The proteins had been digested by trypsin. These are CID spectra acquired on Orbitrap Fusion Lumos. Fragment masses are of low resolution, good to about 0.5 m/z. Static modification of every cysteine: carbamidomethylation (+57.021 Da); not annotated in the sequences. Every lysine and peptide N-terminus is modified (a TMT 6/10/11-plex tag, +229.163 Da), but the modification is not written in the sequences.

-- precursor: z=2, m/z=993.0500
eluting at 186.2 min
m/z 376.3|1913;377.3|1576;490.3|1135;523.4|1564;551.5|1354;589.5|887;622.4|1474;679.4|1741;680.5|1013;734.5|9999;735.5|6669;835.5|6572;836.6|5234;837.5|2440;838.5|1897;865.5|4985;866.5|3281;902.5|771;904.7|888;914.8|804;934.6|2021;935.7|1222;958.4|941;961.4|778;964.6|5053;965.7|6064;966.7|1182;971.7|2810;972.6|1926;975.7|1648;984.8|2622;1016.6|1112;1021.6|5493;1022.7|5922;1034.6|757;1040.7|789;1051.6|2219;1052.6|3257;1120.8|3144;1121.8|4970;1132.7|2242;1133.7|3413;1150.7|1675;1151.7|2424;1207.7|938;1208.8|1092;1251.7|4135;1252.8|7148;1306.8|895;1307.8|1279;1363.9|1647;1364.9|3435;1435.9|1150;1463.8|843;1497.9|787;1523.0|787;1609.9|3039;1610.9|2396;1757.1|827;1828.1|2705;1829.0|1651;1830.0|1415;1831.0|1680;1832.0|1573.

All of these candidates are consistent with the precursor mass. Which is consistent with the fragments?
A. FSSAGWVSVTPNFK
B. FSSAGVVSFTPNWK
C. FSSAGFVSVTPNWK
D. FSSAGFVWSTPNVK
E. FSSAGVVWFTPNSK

Answer: A
b and y ions matched in the spectrum: 19 for A, 11 for B, 8 for C, 9 for D and 10 for E.

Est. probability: 99%
Matched peaks: y1 +K at 376.3, y4 +PNF at 734.5, y5 +T at 835.5, y6 +V at 934.6, y7 +S at 1021.6, y8 +V at 1120.8, y9 +W at 1306.8, y10 +G at 1363.9, b1 +F at 377.3, b4 +SSA at 622.4, b5 +G at 679.4, b6 +W at 865.5, b7 +V at 964.6, b8 +S at 1051.6, b9 +V at 1150.7, b10 +T at 1251.7, b13 +PNF at 1609.9, b8-NH3 at 1034.6, b9-H2O at 1132.7, y2 or a3 at 523.4, b5 iso1 at 680.5, b6 iso1 at 866.5, y6 iso1 at 935.7, b13 iso1 at 1610.9